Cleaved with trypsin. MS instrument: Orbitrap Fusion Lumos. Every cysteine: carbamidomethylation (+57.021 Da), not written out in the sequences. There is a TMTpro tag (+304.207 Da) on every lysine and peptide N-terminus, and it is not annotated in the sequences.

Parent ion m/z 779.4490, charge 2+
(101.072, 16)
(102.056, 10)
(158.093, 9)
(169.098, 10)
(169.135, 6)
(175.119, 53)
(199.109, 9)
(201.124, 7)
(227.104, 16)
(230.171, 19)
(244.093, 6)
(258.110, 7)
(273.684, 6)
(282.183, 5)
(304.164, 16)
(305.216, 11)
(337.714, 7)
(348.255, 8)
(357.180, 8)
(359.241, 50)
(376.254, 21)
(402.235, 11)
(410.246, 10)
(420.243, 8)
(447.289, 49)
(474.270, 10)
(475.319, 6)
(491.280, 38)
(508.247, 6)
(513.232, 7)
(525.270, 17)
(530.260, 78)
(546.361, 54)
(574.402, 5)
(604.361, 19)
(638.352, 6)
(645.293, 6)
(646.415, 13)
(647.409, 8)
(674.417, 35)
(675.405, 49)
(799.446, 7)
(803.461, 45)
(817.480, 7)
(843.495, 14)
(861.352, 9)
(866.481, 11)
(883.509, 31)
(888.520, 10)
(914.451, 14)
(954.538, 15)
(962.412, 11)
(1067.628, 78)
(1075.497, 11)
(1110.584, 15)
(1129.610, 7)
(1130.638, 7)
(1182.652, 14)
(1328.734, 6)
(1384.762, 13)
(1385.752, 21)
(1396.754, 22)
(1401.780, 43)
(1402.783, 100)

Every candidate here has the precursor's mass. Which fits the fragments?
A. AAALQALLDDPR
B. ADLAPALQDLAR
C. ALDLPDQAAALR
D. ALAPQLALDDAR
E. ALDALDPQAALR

B, which is ADLAPALQDLAR. Matched ions (b and y): 5 for A, 12 for B, 6 for C, 3 for D and 8 for E.

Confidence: 90%
Annotated peaks: 175.12 [y1 +R], 359.24 [y3 +LA], 474.27 [y4 +D], 883.51 [y8], 954.54 [y9 +A], 1067.63 [y10 +L], 1182.65 [y11 +D], 376.25 [b1 +A], 491.28 [b2 +D], 604.36 [b3 +L], 675.41 [b4 +A], 843.50 [b6 +PA], 158.09 [y1-NH3], 866.48 [y8-NH3], 348.26 [a1], 647.41 [a4], 282.18 [int LAP], 357.18 [int LQD], 525.27 [int PALQD], 638.35 [int PALQDL], 101.07 [imm(Q)], 305.22 [cleaved tag]